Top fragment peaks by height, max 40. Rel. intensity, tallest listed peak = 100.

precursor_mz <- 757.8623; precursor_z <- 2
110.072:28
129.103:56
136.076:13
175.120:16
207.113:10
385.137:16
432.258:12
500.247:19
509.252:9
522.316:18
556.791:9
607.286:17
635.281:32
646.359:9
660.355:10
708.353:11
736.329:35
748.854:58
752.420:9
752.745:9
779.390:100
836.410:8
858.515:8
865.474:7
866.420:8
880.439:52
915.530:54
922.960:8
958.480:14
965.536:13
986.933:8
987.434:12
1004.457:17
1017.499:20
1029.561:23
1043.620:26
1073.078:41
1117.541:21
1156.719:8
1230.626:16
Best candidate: [-17.0265]-QASDLHTPMFTQR
Confidence in the match: 0.90
PTMs: cyclisation to pyroglutamate on the N-terminus
Precursor error: +7.7 ppm
Explained intensity: 48%
Bonds covered: 5 of 12
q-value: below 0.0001
Measured neutral mass: 1513.710 Da
Peaks accounted for:
110.072  Imm-H
175.120  y1
385.137  b4
500.247  y8-18(2+)
509.252  y8(2+)
556.791  y9-18(2+)
607.286  a6
635.281  b6
736.329  b7
748.854  parent-18(2+)
779.390  y6
880.439  y7
1017.499  y8
Another precursor seems to contribute: KSGASIDDTELIKGVLVDKER/3 at m/z 758.42, with y3 432.258, y5 646.359, y8 915.530, b10 1004.457, y9 1043.620, b11 1117.541, b12 1230.626

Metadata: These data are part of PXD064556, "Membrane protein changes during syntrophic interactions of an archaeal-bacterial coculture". The study covers Nitratidesulfovibrio vulgaris str. Hildenborough and Methanococcus maripaludis S2. Recorded for this sample: material: whole cells; medium: CCMA medium, anaerobic, 37 °C; time: stationary phase. Protease for the digest: trypsin. Spectra from Orbitrap Exploris 480, fragmentation method HCD.